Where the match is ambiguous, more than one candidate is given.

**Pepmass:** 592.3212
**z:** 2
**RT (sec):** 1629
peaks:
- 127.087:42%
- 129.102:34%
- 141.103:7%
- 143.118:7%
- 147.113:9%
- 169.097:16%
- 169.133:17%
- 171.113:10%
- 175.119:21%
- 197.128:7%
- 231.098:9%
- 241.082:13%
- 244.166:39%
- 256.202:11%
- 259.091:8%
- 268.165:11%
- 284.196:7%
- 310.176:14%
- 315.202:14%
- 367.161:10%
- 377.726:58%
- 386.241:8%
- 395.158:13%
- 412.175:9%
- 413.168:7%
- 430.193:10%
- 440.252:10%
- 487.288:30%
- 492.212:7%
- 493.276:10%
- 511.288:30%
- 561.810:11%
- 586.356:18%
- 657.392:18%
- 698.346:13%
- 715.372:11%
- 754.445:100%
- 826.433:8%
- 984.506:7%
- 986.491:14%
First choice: EEK[Carbamyl]PAVTAAPK (90%)
PTMs: carbamylation on K3 | Formula: C51H86N14O18 | Error: +2.9 ppm | Intensity explained: 67% | Backbone bonds with an ion: 9 of 10 | From protein: Alpha-crystallin B chain (CRYAB, P02511) | Organism: Homo sapiens | Neutral mass: 1182.628 Da
Fragment assignments: 754.445 = y(8), 377.726 = y(8)++, 244.166 = y(2), 129.102 = y(1)-H2O, 487.288 = y(5), 511.288 = internal-PAVTAA, 586.356 = y(6), 657.392 = y(7), 169.097 = internal-PA, 315.202 = y(3), 241.082 = b(2)-H2O, 268.165 = internal-PAV, 171.113 = internal-AV, 440.252 = internal-PAVTA, 430.193 = b(3), 231.098 = a(2), 147.113 = y(1), 386.241 = y(4), 259.091 = b(2), 413.168 = b(3)-NH3, 141.103 = internal-PA-CO, 143.118 = internal-AV-CO

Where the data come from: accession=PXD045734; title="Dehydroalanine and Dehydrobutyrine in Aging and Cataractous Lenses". Sample origin: Homo sapiens. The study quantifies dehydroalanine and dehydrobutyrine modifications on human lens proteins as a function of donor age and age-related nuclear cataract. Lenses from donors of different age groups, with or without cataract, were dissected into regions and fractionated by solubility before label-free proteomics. Digest: trypsin. Recorded with HCD fragmentation (instrument: Q Exactive).